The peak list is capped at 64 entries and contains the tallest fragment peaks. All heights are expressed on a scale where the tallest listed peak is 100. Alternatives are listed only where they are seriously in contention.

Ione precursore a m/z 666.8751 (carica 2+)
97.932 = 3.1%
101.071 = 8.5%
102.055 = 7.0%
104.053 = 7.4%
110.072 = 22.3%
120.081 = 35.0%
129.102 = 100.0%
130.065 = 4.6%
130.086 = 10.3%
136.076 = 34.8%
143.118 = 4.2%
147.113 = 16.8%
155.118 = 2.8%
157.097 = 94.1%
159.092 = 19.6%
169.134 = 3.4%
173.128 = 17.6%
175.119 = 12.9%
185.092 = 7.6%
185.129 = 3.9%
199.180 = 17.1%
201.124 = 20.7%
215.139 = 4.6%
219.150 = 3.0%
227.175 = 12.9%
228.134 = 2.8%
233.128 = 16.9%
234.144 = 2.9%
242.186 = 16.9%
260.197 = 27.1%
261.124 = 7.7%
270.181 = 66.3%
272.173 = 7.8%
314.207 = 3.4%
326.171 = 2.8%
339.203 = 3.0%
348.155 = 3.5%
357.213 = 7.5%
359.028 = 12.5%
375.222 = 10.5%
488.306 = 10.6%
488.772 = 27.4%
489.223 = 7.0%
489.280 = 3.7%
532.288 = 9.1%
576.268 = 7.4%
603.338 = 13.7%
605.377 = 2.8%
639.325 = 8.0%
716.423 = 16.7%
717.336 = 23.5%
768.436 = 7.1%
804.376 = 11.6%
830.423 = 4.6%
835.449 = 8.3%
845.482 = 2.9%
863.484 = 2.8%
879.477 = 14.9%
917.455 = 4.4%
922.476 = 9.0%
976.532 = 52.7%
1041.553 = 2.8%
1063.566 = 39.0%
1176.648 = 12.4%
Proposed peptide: (carb)-LISPYLDLDIK (fairly confident)
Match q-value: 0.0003 | Protein match: Isocitrate dehydrogenase [NADP] (NEMVEDRAFT_v1g205753, A7S2F7) | Residues: 13-23 | Protein's organism: Nematostella vectensis | Neutral mass: 1331.736 Da | Residues the ladder does not order: none
Annotation: a1 129.102, b1 157.097, b2 270.181, y8 976.532, y9 1063.566, imm Y 136.076, y8^2 488.772, y2 260.197, internal IS 201.124, internal IS-CO 173.128, a2 242.186, internal PY-CO 233.128, y1 147.113, y6 716.423, y7 879.477, y5 603.338, y10 1176.648, y4 488.306, y3 375.222, y1-NH3 130.086, y9^2 532.288, internal PY 261.124, internal SP 185.092, b3 357.213, internal SPY 348.155, b3-H2O 339.203

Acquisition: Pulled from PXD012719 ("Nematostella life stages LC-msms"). Taxonomy: Nematostella vectensis. Protein digestion was performed with trypsin. Precursors were fragmented using HCD; instrument: Q Exactive.